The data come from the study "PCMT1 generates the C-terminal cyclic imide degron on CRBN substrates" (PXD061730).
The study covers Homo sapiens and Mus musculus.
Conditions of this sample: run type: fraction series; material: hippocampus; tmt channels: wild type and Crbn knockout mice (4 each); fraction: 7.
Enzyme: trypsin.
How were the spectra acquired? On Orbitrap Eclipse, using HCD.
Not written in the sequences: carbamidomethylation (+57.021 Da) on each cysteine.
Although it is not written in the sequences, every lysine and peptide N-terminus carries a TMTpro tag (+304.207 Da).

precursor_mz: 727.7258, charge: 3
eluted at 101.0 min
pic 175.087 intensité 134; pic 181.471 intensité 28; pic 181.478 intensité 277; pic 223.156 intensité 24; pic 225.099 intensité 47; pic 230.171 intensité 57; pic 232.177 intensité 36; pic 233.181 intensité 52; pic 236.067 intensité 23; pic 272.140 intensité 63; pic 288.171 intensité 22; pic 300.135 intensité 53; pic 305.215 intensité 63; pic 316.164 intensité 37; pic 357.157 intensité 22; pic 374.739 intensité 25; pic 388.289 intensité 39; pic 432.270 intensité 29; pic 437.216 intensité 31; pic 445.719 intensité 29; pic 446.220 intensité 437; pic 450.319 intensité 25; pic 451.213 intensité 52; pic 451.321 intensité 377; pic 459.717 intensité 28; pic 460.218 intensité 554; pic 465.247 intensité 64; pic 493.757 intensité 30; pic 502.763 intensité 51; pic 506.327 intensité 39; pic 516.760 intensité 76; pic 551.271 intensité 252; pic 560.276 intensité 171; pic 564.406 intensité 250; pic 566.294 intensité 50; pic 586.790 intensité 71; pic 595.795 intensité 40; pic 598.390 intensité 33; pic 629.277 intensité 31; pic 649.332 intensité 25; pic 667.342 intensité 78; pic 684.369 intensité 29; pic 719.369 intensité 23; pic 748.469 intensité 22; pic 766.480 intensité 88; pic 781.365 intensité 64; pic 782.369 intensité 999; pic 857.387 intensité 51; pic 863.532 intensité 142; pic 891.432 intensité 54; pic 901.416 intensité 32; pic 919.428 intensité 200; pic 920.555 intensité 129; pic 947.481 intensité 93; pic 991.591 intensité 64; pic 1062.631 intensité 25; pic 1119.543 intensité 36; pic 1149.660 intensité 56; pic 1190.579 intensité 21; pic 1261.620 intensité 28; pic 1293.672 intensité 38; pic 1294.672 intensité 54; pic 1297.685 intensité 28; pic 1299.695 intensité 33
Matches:
#1 CTTDHISAAGPW(+15.99)LK - 90%
Modifications: oxidation on W12
Elemental formula: C84[13C]14H155N21[15N]4O28S
Precursor error: +0.5 ppm
Matched intensity: 69%
Bonds covered: 13 of 13
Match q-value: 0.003
Matched peaks: 272.14 -> int PW(+15.99)-CO | 288.17 -> int W(+15.99)L-CO | 300.14 -> int PW(+15.99) | 305.22 -> cleaved tag | 316.16 -> int W(+15.99)L | 357.16 -> int GPW(+15.99) | 432.27 -> y(4)++ | 451.21 -> b(5)-H2O++ | 451.32 -> y(1) | 460.22 -> b(5)++ | 465.25 -> b(1) | 516.76 -> b(6)++ | 551.27 -> b(7)-H2O++ | 560.28 -> b(7)++ | 564.41 -> y(2) | 566.29 -> b(2) | 586.79 -> b(8)-H2O++ | 595.80 -> b(8)++ | 649.33 -> b(3)-H2O | 667.34 -> b(3) | 748.47 -> y(3)-H2O | 766.48 -> y(3) | 782.37 -> b(4) | 863.53 -> y(4) | 891.43 -> a(5) | 901.42 -> b(5)-H2O | 919.43 -> b(5) | 920.56 -> y(5) | 991.59 -> y(6) | 1062.63 -> y(7) | 1119.54 -> b(7) | 1149.66 -> y(8) | 1190.58 -> b(8) | 1261.62 -> b(9)